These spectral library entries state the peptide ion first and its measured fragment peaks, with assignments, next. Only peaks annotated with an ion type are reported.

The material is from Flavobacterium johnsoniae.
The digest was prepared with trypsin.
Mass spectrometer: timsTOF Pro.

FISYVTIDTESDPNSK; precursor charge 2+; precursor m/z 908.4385
233.165	114	a(2)
261.158	248	b(2)
348.188	447	b(3)
428.222	72	y(4)-NH3
445.241	239	y(4)
451.219	178	internal SYVT
493.241	451	b(4)-H2O
511.256	342	b(4)
560.259	75	y(5)
582.329	265	a(5)
592.317	230	b(5)-H2O
603.779	71	y(11)++
610.322	302	b(5)
647.307	224	y(6)
693.361	501	b(6)-H2O
711.377	131	b(6)
769.850	111	y(14)-NH3++
776.343	118	y(7)
806.445	108	b(7)-H2O
824.460	89	b(7)
834.896	78	y(15)++
877.394	445	y(8)
939.470	108	b(8)
974.413	74	y(9)-H2O
992.418	866	y(9)
1105.506	135	y(10)
1188.544	155	y(11)-H2O
1206.545	999	y(11)
1305.609	138	y(12)
1555.719	380	y(14)
Conf.: confident

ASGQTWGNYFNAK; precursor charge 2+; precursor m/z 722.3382
316.163	96	a(4)
332.191	225	y(3)
344.159	52	b(4)
427.194	61	b(5)-H2O
428.181	255	b(5)-NH3
445.209	295	b(5)
479.260	221	y(4)
541.753	142	y(9)-H2O++
631.287	54	b(6)
634.785	104	y(11)-NH3++
713.333	101	p-H2O++
796.359	72	y(7)-NH3
813.389	999	y(7)
999.473	898	y(8)
1100.524	222	y(9)
1285.576	54	y(11)
Conf.: confident

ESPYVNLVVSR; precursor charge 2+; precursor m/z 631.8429
262.151	35	y(2)
296.121	58	b(3)-H2O
360.191	60	internal PYV
361.218	68	y(3)
459.187	94	b(4)-H2O
460.287	215	y(4)
475.285	34	y(8)++
515.289	57	y(9)-NH3++
558.255	49	b(5)-H2O
567.322	101	y(10)++
573.371	171	y(5)
576.272	27	b(5)
587.325	25	internal PYVNL
670.392	26	y(6)-NH3
687.420	724	y(6)
769.452	49	y(7)-NH3
786.487	421	y(7)
932.516	31	y(8)-NH3
949.552	165	y(8)
1046.602	999	y(9)
1133.622	26	y(10)
Conf.: confident

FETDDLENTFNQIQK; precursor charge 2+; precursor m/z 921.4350
332.107	309	internal TDD
388.257	999	y(3)
493.184	347	b(4)
590.218	179	b(5)-H2O
608.227	277	b(5)
777.423	168	y(6)
783.377	320	y(13)++
850.354	239	b(7)
878.490	521	y(7)
912.432	364	p-H2O++
992.520	836	y(8)
1065.449	217	b(9)
1104.525	717	y(9)-NH3
1121.557	895	y(9)
1194.505	206	b(10)-H2O
1550.694	347	b(13)-NH3
Conf.: confident